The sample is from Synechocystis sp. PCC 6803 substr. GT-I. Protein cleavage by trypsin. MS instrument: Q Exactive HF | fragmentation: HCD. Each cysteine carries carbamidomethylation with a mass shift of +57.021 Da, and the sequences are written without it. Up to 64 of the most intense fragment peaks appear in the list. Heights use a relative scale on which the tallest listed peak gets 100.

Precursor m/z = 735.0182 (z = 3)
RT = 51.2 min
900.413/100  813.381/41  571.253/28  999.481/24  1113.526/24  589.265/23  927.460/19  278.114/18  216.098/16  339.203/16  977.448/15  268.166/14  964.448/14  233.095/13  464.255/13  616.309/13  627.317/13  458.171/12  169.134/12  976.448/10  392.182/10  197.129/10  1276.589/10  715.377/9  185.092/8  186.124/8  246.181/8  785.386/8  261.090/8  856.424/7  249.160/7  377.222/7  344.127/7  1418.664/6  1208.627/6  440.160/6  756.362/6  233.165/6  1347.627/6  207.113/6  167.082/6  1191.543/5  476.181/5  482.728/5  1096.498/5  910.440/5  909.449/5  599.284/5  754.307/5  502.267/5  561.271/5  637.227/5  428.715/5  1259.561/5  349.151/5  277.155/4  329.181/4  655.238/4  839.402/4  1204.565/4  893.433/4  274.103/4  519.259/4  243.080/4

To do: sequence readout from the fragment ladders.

Converting the precursor at m/z 735.0182 (3+) to neutral mass gives 2202.033 Da.

y ladder from the C-terminus, baseline water + proton = 19.018:
y2 246.181: +227.163 = maybe K + V; order not shown
y3 377.222: +131.041 = M
y4 464.255: +87.033 = S
y5 627.317: +163.062 = Y
y6 756.362: +129.045 = E
y7 813.381: +57.019 = G
y8 900.413: +87.032 = S
y9 999.481: +99.068 = V
y10 1113.526: +114.045 = N
y11 1276.589: +163.063 = Y
y12 1347.627: +71.038 = A
y13 1418.664: +71.037 = A
Difference between MH+ and the last y ion: 784.38 = an unread stretch

Stepping through the b ions from the N-terminus, beginning from a proton (1.007):
b2 261.090: +260.083 = maybe E + M; order not shown
b4 476.181: +215.091 = maybe N + T, or Q + S; order not shown
b5 589.265: +113.084 = L/I
b7 785.386: +196.121 = maybe P + V; order not shown
b8 856.424: +71.038 = A
b9 927.460: +71.036 = A
b11 1204.565: +277.105 = maybe N + Y; order not shown

From these steps alone: (260.083 Da)(215.091 Da)L(196.121 Da)AAYNVSGEYSM(227.163 Da). I and L are not distinguished.

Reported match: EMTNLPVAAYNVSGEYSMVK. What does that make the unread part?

260.083 = EM (calculated 260.083)
215.091 = TN (calculated 215.091)
196.121 = PV (calculated 196.121)
227.163 = VK (calculated 227.163)
The whole peptide comes to 2202.034 Da, against 2202.033 measured.

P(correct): 0.99
Explained peaks: y2 (246.181); y3 (377.222); y4 (464.255); y5 (627.317); y6 (756.362); y7 (813.381); y8 (900.413); y9 (999.481); y10 (1113.526); y11 (1276.589); y12 (1347.627); y13 (1418.664); b2 (261.090); b4 (476.181); b5 (589.265); b7 (785.386); b8 (856.424); b9 (927.460); b11 (1204.565); y10-NH3 (1096.498); y11-NH3 (1259.561); b2-H2O (243.080); b3-H2O (344.127); b4-H2O (458.171); b5-H2O (571.253); b8-NH3 (839.402); b9-H2O (909.449); b9-NH3 (910.440); a2 (233.095); a5 (561.271); internal PV-CO (169.134); internal PV (197.129); internal TN (216.098); internal PVA (268.166); internal SGE (274.103); internal YN (278.114); internal TNL (329.181); internal PVAA (339.203); internal AYN (349.151); internal PVAAY (502.267); internal PVAAYN (616.309)